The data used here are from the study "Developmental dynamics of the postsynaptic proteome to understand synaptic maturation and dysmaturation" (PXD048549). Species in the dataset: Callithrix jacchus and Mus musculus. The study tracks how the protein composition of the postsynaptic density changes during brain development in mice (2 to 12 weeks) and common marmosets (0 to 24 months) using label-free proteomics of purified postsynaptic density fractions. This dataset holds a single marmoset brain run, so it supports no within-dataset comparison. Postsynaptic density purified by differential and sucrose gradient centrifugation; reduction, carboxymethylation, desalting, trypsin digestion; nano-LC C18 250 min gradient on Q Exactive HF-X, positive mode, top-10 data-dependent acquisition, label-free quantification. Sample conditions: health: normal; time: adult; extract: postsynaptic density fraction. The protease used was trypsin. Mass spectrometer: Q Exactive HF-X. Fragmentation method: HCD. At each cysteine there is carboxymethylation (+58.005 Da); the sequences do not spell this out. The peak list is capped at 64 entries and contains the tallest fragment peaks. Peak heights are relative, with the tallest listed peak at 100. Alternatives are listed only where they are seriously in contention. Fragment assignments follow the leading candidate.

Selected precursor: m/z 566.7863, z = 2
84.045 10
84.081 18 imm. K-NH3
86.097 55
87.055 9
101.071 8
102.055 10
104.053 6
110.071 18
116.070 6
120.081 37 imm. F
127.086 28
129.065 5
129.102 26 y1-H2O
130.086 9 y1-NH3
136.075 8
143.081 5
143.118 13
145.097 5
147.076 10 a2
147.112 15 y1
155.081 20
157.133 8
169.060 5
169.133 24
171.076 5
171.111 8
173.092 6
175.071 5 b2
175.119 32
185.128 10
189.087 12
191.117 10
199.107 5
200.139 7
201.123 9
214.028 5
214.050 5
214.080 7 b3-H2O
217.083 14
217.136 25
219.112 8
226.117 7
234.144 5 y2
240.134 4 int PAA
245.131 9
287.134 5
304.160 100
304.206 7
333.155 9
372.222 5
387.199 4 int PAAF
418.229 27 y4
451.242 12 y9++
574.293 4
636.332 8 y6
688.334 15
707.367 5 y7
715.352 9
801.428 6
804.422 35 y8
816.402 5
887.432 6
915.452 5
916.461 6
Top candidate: SSGPPAAFPSSK (prob. 0.99)
PTMs: none
Formula: C50H77N13O17
Cleavages seen: 8 of 11
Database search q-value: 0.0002
Neutral mass: 1131.558 Da